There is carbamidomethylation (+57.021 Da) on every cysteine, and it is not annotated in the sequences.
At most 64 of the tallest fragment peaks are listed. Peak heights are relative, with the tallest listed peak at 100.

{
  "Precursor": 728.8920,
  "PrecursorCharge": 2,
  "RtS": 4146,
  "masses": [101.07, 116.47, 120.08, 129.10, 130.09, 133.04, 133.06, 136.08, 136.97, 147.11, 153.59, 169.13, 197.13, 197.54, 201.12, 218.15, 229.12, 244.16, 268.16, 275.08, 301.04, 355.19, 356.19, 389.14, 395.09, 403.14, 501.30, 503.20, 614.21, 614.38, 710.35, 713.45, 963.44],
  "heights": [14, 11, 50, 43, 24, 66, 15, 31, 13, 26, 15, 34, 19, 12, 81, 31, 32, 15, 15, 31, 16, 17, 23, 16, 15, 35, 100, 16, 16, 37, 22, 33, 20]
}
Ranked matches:
1) DICNQLVLPSVAK (confidence 0.99)
Elemental formula: C63H109N17O20S
Monoisotopic mass: 1455.7756 Da
Precursor mass error: -4.2 ppm
Intensity explained: 66%
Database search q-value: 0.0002
From protein: Radical SAM core domain-containing protein (NITMOv2_1729, A0A0K2GBA0)
Position in protein: 198-210
Taxon: Nitrospira moscoviensis
Precursor neutral mass: 1455.769 Da
Peak assignments:
* 147.11 = y1+
* 218.15 = y2+
* 501.30 = y5+
* 614.38 = y6+
* 713.45 = y7+
* 229.12 = b2+
* 389.14 = b3+
* 129.10 = y1-H2O+
* 130.09 = y1-NH3+
* 614.21 = b5-NH3+
* 201.12 = a2+
* 275.08 = internal CN
* 355.19 = internal PSVA
* 356.19 = internal NQL
* 403.14 = internal CNQ
* 101.07 = imm. Q
* 133.04 = imm. C(cam)

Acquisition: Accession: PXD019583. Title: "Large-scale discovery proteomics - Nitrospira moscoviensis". The sample is from Nitrospira moscoviensis. Sample details: run type: fraction series; strain: M-1; genome: NZ_CP011801.1; material: cells; medium: NOB mineral salts medium with nitrite; setting: membrane bioreactor, steady state; extract: soluble protein fraction, high pH reversed-phase fractionated; fraction: high pH fraction 5. The proteins had been digested by trypsin. The instrument in this experiment was Q Exactive.